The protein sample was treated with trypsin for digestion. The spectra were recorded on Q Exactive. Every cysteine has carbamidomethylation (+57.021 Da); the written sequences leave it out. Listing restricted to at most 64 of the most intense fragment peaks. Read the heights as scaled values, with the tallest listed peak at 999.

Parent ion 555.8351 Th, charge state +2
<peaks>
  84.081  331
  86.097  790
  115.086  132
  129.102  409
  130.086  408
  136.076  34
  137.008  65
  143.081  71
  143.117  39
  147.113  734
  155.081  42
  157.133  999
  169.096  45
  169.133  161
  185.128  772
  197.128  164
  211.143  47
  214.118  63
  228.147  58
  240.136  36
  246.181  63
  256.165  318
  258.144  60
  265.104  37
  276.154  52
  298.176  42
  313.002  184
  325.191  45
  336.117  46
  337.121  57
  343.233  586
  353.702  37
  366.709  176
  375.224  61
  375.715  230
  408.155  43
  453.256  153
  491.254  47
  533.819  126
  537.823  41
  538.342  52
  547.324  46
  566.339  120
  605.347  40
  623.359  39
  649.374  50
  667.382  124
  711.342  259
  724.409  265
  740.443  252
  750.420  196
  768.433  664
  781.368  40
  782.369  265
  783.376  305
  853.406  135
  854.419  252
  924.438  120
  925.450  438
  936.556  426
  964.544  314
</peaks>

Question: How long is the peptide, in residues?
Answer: The peptide is 10 residues long.

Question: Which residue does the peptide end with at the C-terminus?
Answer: Lysine, written K.

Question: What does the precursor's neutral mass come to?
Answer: Neutral mass: 1109.656 Da; formula: (m/z − 1.00728) × 2.

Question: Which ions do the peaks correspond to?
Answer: imm. K-NH3 84.08, imm. L/I 86.10, y1-H2O 129.10, y1-NH3 130.09, y1 147.11, int(AP) 169.10, int(PV-CO) 169.13, int(PV) 197.13, b2 228.15, y2 246.18, int(TPV) 298.18, b6-H2O++ 325.19, y3 343.23, b7-H2O++ 375.72, b4 453.26, a5 538.34, precursor-NH3++ 547.32, b5 566.34, b6-H2O 649.37, b6 667.38, a7 740.44, b7-H2O 750.42, b7 768.43, y9-H2O 936.56

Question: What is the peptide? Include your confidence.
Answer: RAPQITTPVK
ID confidence: very high, 99%